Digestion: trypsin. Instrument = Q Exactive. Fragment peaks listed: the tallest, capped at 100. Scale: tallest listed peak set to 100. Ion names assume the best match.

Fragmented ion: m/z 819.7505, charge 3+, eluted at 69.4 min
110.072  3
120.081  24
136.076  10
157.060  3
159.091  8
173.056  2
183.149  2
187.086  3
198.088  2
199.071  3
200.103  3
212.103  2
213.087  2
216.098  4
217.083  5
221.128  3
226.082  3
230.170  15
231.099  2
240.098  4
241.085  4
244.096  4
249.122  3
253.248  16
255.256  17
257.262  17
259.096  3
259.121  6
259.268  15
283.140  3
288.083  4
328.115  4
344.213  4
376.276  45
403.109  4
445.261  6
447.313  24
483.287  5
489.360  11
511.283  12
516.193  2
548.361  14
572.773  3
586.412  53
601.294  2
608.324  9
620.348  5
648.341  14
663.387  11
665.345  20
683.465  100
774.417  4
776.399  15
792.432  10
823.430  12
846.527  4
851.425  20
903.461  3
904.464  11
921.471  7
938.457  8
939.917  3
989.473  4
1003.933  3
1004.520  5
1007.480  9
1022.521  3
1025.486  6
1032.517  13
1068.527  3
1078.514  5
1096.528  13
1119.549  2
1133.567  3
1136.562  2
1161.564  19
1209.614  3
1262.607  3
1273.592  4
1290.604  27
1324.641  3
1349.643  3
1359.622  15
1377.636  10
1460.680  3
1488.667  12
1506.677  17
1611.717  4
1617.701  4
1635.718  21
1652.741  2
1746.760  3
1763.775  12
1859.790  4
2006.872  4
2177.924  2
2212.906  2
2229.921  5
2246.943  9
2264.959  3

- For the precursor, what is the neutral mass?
  Applying (m/z − 1.00728) × 3 yields 2456.230 Da.

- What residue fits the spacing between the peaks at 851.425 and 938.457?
  The separation is 87.032, consistent with serine (S) at residue mass 87.032.

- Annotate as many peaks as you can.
  376.276 y1; 489.360 y2; 586.412 y3; 683.465 y4; 846.527 y5; 344.213 b1; 445.261 b2; 608.324 b3; 665.345 b4; 851.425 b5; 938.457 b6; 1025.486 b7; 1096.528 b8; 1209.614 b9; 1324.641 b10; 1611.717 b13; 1007.480 b7-H2O; 1078.514 b8-H2O; 823.430 a5; 1068.527 a8; 288.083 int. DGD; 403.109 int. DGDD; 136.076 imm. Y; 159.091 imm. W; 230.170 intact tag

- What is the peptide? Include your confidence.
  #1 (+229.16)-NTYGWSSALDGDDYPPLK(+229.16) - 99%
Looks chimeric with: (+229.16)-SGHHQQQEESEEQNEGNSVLSGFSSEFLAQTFNTEEDTAK(+229.16) [z=6] - 447.313 y2; 511.283 b3; 548.361 y3; 648.341 b4; 663.387 y4; 776.399 b5; 792.432 y5; 904.464 b6; 921.471 y6; 1022.521 y7; 1032.517 b7; 1136.562 y8; 1161.564 b8; 1290.604 b9; 1377.636 b10; 1506.677 b11; 1635.718 b12; 1763.775 b13; 2006.872 b15; 2177.924 b17; 2264.959 b18